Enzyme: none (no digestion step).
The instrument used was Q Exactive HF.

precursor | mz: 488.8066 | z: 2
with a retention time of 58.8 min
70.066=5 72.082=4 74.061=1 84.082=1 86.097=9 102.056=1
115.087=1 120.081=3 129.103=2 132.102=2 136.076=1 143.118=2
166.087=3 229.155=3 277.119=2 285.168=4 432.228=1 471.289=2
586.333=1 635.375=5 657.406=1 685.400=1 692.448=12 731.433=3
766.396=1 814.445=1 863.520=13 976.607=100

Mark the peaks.
| m/z | ion |
|---|---|
| 70.066 | imm. P |
| 86.097 | imm. L/I |
| 132.102 | y1 |
| 229.155 | y2 |
| 285.168 | b3 |
| 635.375 | b6 |
| 692.448 | y6 |
| 731.433 | b7-NH3 |
| 976.607 | parent |

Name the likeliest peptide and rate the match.
GARPPRLPL
Conf.: high, 99%
Next best: none found

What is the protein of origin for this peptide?
E3 ubiquitin-protein ligase RNF115 (RNF115, Q9Y4L5), residues 115 to 123.

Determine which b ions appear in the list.
b3 and b6.

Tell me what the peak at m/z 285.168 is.
At m/z 285.168: b3, corresponding to the first 3 residues (GAR), charge 1+.